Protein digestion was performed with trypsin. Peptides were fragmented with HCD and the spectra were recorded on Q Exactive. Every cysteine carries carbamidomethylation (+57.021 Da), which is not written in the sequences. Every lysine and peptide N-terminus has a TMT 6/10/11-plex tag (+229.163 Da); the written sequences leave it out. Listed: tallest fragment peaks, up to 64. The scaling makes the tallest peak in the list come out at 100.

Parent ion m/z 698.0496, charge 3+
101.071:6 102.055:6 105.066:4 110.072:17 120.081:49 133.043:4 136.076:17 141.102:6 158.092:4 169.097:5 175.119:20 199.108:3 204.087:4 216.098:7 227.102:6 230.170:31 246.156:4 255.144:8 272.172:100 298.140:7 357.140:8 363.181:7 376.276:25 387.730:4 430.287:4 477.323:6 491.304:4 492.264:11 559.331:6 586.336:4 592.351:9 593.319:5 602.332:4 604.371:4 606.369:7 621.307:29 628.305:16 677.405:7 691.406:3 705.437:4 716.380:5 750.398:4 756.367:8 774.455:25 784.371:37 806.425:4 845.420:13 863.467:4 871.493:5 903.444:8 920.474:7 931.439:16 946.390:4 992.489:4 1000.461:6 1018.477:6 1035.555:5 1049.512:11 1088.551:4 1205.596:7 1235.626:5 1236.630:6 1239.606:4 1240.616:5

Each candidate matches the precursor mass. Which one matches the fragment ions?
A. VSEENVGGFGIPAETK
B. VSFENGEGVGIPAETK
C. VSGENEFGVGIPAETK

VSGENEFGVGIPAETK (C).

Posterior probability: 0.99
Fragment annotation: 120.081 is imm(F) | 230.170 is intact tag | 774.455 is y5 | 376.276 is y1 | 845.420 is b6 | 1049.512 is b8 | 1205.596 is b10 | 298.140 is internal-PAE | 606.369 is y3 | 677.405 is y4 | 477.323 is y2 | 102.055 is imm(E) | 716.380 is b5 | 602.332 is b4 | 992.489 is b7 | 387.730 is y5(2+)